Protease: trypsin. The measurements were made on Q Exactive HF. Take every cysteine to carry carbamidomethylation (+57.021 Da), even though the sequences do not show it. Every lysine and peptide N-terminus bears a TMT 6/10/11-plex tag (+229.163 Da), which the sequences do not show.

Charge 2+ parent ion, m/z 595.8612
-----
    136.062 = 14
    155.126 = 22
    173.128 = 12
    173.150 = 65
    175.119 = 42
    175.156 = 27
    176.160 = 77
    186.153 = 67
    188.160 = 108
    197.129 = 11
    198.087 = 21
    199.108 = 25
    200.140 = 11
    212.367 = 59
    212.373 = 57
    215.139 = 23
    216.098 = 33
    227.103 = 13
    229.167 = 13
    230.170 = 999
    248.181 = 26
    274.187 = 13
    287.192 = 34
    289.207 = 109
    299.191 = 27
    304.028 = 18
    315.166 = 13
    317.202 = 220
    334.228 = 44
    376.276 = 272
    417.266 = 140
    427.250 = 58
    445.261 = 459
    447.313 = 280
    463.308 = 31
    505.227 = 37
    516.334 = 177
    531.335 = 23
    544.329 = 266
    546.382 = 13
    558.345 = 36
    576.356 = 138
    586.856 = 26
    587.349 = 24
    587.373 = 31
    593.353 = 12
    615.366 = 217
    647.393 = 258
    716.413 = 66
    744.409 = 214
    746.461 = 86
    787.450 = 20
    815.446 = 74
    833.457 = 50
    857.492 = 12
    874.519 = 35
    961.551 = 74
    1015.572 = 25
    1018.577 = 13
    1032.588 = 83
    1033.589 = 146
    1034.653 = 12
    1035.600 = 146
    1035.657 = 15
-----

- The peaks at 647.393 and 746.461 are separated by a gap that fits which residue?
  Between the peaks lies a gap of 99.068, matching valine (V), for which the residue mass is 99.068.

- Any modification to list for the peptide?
  No modifications to list.

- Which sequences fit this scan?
  SQVAEAK - 0.99

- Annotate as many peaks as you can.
  cleaved tag = 230.170, b2 = 445.261, y2 = 447.313, y1 = 376.276, b3 = 544.329, y4 = 647.393, b1 = 317.202, b4 = 615.366, b5 = 744.409, a3 = 516.334, a2 = 417.266, y3 = 576.356, a1 = 289.207, y5 = 746.461, b6 = 815.446, a5 = 716.413, b2-H2O = 427.250, y3-H2O = 558.345, y6 = 874.519, a4 = 587.373, prec-H2O++ = 586.856, prec-NH3++ = 587.349, a6 = 787.450, y6-NH3 = 857.492

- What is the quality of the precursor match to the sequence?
  Calculation gives m/z 595.8609, hence an error of +0.5 ppm.

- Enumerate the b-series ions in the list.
  b1, b2, b3, b4, b5 and b6.

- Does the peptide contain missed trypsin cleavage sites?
  No site was missed.